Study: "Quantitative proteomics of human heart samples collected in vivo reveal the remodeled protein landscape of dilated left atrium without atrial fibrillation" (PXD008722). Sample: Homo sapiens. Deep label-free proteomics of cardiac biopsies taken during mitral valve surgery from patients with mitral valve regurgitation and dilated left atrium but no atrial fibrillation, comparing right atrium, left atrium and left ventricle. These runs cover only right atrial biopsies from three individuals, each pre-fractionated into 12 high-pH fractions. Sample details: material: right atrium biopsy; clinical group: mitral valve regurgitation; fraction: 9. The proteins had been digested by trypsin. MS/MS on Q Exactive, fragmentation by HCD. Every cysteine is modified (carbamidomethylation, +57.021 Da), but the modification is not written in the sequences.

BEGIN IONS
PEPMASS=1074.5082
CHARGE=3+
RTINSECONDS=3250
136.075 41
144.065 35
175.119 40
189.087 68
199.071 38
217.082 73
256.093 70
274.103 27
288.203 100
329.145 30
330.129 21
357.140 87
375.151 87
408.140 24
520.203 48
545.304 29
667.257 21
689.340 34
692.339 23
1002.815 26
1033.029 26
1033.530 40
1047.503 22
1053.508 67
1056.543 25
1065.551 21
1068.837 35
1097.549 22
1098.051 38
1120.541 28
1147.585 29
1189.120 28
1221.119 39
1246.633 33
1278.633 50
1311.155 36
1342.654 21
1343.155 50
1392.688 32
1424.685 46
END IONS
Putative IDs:
1) DTGTYEDFVEGLRVFDKEGNGTVM[+15.9949]GAELR: highly likely
PTMs: oxidation on M24 | Molecular formula: C138H213N37O50S | Monoisotopic mass: 3220.4983 Da | Backbone bonds with an ion: 13 of 28 | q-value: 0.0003 | Measured neutral mass: 3220.503 Da
Peak identities:
136.075 → imm. Y
175.119 → y1
189.087 → a2
199.071 → b2-18
217.082 → b2
256.093 → b3-18
274.103 → b3
288.203 → y2
357.140 → b4-18
375.151 → b4
408.140 → int(YED)
520.203 → b5-18
545.304 → y5
667.257 → b6
689.340 → y13(2+)
692.339 → y6
1033.029 → y19(2+)
1033.530 → y19(2+) 13C
1056.543 → y11-64
1065.551 → y20-64(2+)
1068.837 → parent-17(3+)
1097.549 → y20(2+)
1098.051 → y20(2+) 13C
1120.541 → y11
1342.654 → y24(2+)
1343.155 → y24(2+) 13C